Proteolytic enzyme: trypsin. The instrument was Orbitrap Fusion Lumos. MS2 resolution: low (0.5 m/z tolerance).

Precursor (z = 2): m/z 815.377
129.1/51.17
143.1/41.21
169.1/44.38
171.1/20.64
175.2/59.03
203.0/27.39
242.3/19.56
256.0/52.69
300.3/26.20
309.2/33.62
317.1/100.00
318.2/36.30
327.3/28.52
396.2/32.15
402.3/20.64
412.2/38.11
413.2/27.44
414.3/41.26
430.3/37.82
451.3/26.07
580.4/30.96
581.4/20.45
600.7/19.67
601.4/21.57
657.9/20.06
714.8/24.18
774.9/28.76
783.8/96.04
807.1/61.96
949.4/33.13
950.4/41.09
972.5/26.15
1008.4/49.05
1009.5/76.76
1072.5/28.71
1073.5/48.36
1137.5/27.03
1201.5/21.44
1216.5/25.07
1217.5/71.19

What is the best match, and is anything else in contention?
SDNLKTEM[+15.9949]DEYIR (confidence 99%)

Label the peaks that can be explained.
175.2 y1, 451.3 y3, 580.4 y4, 1072.5 y8, 600.7 y9++, 714.8 y11++, 203.0 b2, 317.1 b3, 430.3 b4, 412.2 b4-H2O, 402.3 a4

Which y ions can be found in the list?
y1, y3, y4, y8, y9 and y11.

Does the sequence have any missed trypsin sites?
Cleavage did not occur after K5; the total is 1.

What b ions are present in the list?
b2, b3 and b4.